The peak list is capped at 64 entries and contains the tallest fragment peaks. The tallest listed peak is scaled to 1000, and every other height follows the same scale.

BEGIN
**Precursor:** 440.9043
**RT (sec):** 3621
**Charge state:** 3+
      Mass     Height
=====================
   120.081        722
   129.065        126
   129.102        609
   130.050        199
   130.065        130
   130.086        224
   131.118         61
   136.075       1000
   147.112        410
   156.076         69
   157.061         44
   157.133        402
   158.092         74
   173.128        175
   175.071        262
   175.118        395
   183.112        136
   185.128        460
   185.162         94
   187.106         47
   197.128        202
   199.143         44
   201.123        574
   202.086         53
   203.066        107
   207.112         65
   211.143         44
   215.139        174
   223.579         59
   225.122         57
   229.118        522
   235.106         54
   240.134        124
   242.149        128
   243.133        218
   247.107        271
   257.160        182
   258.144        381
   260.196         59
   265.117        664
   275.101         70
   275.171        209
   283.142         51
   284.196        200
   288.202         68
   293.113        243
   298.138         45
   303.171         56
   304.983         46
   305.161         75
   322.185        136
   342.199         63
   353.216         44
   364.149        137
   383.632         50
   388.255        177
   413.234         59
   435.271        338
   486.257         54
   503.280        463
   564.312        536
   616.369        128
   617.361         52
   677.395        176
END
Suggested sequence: ALVEYEIDLQK
Estimated confidence: firm, 99%
Mods: none | Calculated monoisotopic mass: 1319.6973 Da | Explained intensity: 38% | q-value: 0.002 | Protein: Poly [ADP-ribose] polymerase 1 (Parp1, P11103) | Organism: Mus musculus | Neutral mass: 1319.691 Da | Order not fixed by the main ion series: A1-L2, Y5-E6
Fragment annotation: y1-H2O = 129.10, y1-NH3 = 130.09, imm(Y) = 136.08, y1 = 147.11, a2 = 157.13, b2 = 185.13, y2-H2O = 257.16, y2-NH3 = 258.14, y2 = 275.17, b3 = 284.20, LVE internal = 342.20, y3 = 388.26, b4 = 413.23, y4-NH3 = 486.26, y4 = 503.28, y5 = 616.37

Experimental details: The sample was sourced from Mus musculus. Protein digestion was performed with trypsin. Mass spectrometer Q Exactive HF, fragmentation HCD.